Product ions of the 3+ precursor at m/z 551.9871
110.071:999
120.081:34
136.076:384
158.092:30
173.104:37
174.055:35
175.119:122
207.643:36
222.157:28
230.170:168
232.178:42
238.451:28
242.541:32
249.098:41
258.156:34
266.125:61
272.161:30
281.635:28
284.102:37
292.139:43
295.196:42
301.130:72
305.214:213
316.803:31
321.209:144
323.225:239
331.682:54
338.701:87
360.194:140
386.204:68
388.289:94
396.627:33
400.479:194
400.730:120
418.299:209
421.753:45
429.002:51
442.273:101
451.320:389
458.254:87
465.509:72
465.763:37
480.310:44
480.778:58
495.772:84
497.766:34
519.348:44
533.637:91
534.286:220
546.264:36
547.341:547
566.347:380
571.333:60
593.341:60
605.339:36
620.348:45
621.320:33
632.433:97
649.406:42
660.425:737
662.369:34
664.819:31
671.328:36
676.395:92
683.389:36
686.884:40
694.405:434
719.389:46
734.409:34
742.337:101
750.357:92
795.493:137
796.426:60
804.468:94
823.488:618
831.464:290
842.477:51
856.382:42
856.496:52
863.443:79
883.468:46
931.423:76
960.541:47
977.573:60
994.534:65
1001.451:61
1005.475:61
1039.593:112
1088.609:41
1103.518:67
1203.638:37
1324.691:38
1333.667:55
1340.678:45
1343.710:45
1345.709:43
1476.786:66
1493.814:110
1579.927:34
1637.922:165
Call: [TMTpro]-LEIYHQDK[TMTpro]
Chance of being right: 99%
Calculated mass: 1652.9383 Da | Precursor mass error: +0.7 ppm | Share of listed intensity explained: 55% | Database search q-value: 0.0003 | Organism: Mus musculus
Assignments: {"y1": 451.32, "y2": 566.35, "y3": 694.41, "y4": 831.46, "y5": 994.53, "y5++": 497.77, "b1": 418.30, "b2": 547.34, "b3": 660.43, "b4": 823.49, "b5": 960.54, "b5++": 480.78, "b6": 1088.61, "b7": 1203.64, "y3-H2O": 676.40, "y3-H2O++": 338.70, "a2": 519.35, "a3": 632.43, "a4": 795.49, "int. HQ": 266.13, "int. YH": 301.13, "imm H": 110.07, "imm Y": 136.08, "intact tag": 305.21}

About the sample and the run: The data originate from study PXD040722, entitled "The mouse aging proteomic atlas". Sample species: Mus musculus. Conditions of this sample: strain: C57BL/6J; genotype: wild type; mixed in run: ages 6, 15, 24 and 30 months. Protein cleavage by trypsin. Measurements were performed with Orbitrap Fusion Lumos as the instrument.